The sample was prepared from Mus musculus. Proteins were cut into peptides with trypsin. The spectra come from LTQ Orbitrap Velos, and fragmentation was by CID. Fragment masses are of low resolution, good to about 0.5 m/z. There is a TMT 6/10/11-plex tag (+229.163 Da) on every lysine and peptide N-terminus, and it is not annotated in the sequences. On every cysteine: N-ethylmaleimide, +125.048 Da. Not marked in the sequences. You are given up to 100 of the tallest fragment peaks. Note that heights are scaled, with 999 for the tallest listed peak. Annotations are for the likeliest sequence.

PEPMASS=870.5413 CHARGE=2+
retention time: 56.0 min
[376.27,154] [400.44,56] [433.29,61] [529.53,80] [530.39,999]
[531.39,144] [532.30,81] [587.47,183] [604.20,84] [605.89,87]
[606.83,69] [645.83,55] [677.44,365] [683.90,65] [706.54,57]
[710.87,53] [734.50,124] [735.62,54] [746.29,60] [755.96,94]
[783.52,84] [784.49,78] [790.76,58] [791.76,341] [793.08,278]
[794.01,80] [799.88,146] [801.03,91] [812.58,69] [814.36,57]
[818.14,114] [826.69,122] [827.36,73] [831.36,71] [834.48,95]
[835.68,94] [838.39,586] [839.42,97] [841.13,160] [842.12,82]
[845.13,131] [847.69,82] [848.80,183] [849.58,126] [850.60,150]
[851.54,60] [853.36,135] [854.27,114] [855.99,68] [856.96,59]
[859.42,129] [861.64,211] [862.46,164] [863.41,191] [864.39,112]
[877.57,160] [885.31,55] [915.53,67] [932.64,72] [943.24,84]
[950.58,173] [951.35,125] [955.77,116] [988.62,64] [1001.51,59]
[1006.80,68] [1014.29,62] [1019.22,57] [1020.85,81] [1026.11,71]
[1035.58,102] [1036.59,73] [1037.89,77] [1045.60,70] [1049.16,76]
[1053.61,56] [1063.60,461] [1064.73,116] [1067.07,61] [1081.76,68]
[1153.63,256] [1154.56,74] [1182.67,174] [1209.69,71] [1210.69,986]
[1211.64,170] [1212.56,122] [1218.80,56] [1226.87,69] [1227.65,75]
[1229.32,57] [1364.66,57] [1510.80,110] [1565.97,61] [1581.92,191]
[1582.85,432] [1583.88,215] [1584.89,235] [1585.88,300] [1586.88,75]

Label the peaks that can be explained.
376.27 y1; 433.29 y2; 530.39 y3; 677.44 y4; 877.57 y6; 1153.63 y8; 587.47 b1; 734.50 b2; 863.41 b3; 950.58 b4; 1063.60 b5; 1210.69 b6; 605.89 b6++; 1364.66 b8; 988.62 y7-H2O; 932.64 b4-H2O; 1045.60 b5-H2O; 706.54 a2; 861.64 precursor-H2O++; 531.39 y3 iso1; 735.62 b2 iso1; 864.39 b3 iso1; 1064.73 b5 iso1; 1154.56 y8 iso1; 1211.64 b6 iso1

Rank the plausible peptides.
KFESLFPGK, 99%

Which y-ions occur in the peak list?
y1, y2, y3, y4, y6 and y8.

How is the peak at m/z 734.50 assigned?
Ion b2 is the peak at m/z 734.50: the first 2 residues (KF), charge 1+.

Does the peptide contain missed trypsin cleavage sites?
The missed-cleavage count is 1, with no cut after K1.

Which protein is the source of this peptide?
Protein flightless-1 homolog (Flii, Q9JJ28), residues 1009 to 1017.